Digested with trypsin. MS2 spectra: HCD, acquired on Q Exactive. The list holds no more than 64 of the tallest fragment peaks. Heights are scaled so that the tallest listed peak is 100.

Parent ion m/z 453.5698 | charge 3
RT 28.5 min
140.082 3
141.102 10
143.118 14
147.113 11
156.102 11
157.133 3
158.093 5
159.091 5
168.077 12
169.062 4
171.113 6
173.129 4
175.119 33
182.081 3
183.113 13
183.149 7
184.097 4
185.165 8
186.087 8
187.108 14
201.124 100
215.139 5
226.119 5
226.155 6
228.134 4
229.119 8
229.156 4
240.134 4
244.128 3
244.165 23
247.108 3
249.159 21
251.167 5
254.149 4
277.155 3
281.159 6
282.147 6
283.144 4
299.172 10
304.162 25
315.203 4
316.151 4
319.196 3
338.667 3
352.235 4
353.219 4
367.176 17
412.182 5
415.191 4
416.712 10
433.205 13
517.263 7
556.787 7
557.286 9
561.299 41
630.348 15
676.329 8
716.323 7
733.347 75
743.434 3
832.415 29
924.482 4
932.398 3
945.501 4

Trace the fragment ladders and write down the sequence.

The neutral mass is 1357.688 Da for the 3+ precursor at m/z 453.5698.

y series read C-terminus first; origin at water plus a proton (19.018):
y1 175.119: +156.101 = R
y2 304.162: +129.043 = E
y3 433.205: +129.043 = E
y4 561.299: +128.094 = K
y5 676.329: +115.030 = D
y6 733.347: +57.018 = G
y7 832.415: +99.068 = V
y8 945.501: +113.086 = L/I
Spacing between the final y ion and MH+: 413.19 = a stretch that the mass alone does not identify

Together the steps give [413.19 Da]LVGDKEER, with each open stretch written as its mass. L = Leu or Ile.

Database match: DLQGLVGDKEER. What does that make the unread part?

413.19 Da is DLQG, whose residues add up to 413.191.
Total: 1357.684 Da calculated, 1357.688 Da from the precursor.

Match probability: 99%
Peak identities: 143.118 (int(GL-28)); 158.093 (y1-17); 171.113 (int(GL)); 175.119 (y1); 186.087 (int(QG)); 201.124 (a2); 229.119 (b2); 244.128 (int(DK)); 299.172 (int(LQG)); 304.162 (y2); 338.667 (y5^2+); 367.176 (y6^2+); 415.191 (y3-18); 416.712 (y7^2+); 433.205 (y3); 556.787 (y10-18^2+); 557.286 (y10-17^2+); 561.299 (y4); 676.329 (y5); 716.323 (y6-17); 733.347 (y6); 832.415 (y7); 945.501 (y8)